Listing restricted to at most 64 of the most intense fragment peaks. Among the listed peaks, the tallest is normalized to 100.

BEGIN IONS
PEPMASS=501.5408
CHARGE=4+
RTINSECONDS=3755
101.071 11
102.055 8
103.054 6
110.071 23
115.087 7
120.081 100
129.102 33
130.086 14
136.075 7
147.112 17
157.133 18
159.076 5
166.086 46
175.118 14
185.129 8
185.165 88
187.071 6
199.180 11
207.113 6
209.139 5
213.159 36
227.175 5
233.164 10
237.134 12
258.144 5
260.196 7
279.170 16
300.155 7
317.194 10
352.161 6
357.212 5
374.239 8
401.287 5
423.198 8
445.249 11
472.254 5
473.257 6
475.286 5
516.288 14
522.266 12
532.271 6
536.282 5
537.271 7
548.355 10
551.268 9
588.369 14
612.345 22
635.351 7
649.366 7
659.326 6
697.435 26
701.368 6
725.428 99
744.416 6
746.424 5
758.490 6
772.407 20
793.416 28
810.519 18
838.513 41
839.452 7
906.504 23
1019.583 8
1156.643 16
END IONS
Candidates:
* IVLADVHVHILGSFQNIK (0.99)
Chemical formula: C93H151N25O24; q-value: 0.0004; Taxon: Mus musculus
Ion assignments: 101.071 [imm. Q] | 110.071 [imm. H] | 120.081 [imm. F] | 129.102 [y1-H2O] | 130.086 [y1-NH3] | 147.112 [y1] | 185.165 [a2] | 213.159 [b2] | 258.144 [int(LGS)] | 260.196 [y2] | 300.155 [int(LAD)] | 352.161 [int(DVH)] | 357.212 [y3-NH3] | 374.239 [y3] | 423.198 [int(ADVH)] | 473.257 [int(VHVH)] | 649.366 [y5] | 746.424 [y13 2+] | 793.416 [y7] | 839.452 [y15 2+] | 906.504 [y8] | 1019.583 [y9] | 1156.643 [y10]

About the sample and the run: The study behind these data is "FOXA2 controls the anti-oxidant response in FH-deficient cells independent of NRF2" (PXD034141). Species of origin: Mus musculus. Cells dual crosslinked (DSG, formaldehyde), anti-FOXA2 or IgG immunoprecipitation, on-bead trypsin digestion, C18 cleanup; Dionex UltiMate 3000 UHPLC with Q Exactive HF, DDA top 10, HCD 28%, MS1 400-1600 m/z. Sample details: strain: Fh1fl/fl cell line; material: cells; genotype: wild type (Fh1 floxed); time: 48 hours culture; extract: RIME immunoprecipitation, on-bead tryptic digest. Cleaved with trypsin. MS instrument: Q Exactive HF | fragmentation: HCD.